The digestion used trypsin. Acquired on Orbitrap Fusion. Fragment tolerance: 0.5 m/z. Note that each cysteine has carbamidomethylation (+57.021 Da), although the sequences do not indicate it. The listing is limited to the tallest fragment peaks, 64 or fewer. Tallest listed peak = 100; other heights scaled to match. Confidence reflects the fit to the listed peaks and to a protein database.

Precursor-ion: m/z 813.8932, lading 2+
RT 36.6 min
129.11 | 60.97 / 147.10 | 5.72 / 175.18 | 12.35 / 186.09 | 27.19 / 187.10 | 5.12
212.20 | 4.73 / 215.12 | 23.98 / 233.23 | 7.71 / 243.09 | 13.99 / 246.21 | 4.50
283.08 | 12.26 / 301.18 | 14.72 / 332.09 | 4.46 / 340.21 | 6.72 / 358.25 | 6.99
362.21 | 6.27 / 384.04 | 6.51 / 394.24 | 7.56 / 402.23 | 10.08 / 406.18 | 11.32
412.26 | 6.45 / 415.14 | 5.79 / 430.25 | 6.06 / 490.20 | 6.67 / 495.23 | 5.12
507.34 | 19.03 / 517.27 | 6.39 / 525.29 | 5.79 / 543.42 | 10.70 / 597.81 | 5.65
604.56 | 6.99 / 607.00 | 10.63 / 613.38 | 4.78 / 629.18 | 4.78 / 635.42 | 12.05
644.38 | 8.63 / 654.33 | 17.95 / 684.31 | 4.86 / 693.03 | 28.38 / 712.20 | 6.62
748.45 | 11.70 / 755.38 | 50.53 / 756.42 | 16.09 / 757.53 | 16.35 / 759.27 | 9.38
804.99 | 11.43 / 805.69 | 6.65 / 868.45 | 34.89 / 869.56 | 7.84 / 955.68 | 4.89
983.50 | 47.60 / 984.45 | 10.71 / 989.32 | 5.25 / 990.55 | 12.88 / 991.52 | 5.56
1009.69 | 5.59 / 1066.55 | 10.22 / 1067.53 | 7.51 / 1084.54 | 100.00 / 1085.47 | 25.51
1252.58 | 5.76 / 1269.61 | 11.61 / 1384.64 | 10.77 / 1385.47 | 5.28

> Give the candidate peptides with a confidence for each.
IEDGKTDITFTCAR, confident

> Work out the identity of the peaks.
y(1) at 175.18, a(2) at 215.12, b(2) at 243.09, y(2) at 246.21, b(3)-H2O at 340.21, b(3) at 358.25, y(3) at 406.18, b(4) at 415.14, y(4)-NH3 at 490.20, y(4) at 507.34, b(5)-H2O at 525.29, b(5) at 543.42, y(10)-H2O++ at 597.81, y(10)++ at 607.00, y(11)++ at 635.42, b(6) at 644.38, y(5) at 654.33, y(12)++ at 693.03, y(13)-H2O++ at 748.45, y(6) at 755.38, y(6) iso1 at 756.42, y(13)++ at 757.53, b(7) at 759.27, precursor-H2O++ at 804.99, y(7) at 868.45, y(7) iso1 at 869.56, y(8) at 983.50, y(8) iso1 at 984.45, y(9)-H2O at 1066.55, y(9) at 1084.54, y(9) iso1 at 1085.47, y(11)-NH3 at 1252.58, y(11) at 1269.61, y(12) at 1384.64, y(12) iso1 at 1385.47

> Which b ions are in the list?
b2, b3, b4, b5, b6 and b7.

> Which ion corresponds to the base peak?
Identity of m/z 1084.54: y(9) - the last 9 residues (TDITFTCAR), charge 1+.

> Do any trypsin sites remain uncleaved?
The chain stayed uncut after K5, which makes 1.

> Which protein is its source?
Aspartokinase (ask, I7GFK4), residues 303 to 316.